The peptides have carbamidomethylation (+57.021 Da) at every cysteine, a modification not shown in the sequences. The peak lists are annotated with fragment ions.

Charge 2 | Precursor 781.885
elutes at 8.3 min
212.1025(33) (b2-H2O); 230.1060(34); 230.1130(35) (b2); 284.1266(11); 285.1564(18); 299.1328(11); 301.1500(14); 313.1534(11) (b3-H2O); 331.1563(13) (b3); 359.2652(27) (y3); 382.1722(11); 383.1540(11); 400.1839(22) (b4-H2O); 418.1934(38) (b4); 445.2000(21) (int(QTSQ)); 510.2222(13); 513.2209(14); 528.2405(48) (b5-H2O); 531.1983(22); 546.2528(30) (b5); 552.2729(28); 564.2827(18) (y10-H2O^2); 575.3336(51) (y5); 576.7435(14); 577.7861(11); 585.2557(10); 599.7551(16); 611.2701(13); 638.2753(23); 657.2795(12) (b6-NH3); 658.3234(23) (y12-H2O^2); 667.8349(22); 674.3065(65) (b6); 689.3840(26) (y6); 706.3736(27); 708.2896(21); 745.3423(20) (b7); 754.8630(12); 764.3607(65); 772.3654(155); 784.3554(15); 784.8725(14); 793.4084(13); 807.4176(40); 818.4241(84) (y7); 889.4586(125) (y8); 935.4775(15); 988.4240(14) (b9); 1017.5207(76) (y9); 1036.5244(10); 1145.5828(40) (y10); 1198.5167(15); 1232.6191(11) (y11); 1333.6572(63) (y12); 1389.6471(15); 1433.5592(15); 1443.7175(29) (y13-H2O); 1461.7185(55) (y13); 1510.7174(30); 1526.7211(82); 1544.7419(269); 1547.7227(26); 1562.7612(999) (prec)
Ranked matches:
#1 TQTSQQAENSEVIK, very strong, 99%
Modifications: none; Calculated mass: 1561.7584 Da; Bonds covered: 10 of 13; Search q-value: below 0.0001; Precursor neutral mass: 1561.755 Da; Order not fixed by the main ion series: S10-E11, V12-K14

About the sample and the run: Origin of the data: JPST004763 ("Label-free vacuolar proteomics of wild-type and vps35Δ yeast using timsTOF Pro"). Sample species: Saccharomyces cerevisiae. Isolated vacuoles digested with the iST kit; label-free DDA-PASEF on a timsTOF Pro; searched against UniProt yeast with PEAKS Studio X at 1% FDR. Conditions of this sample: strain: BY4741; material: isolated vacuoles; genotype: vps35 deletion; time: stationary phase. Peptides were produced with trypsin as the protease. The instrument used was timsTOF Pro.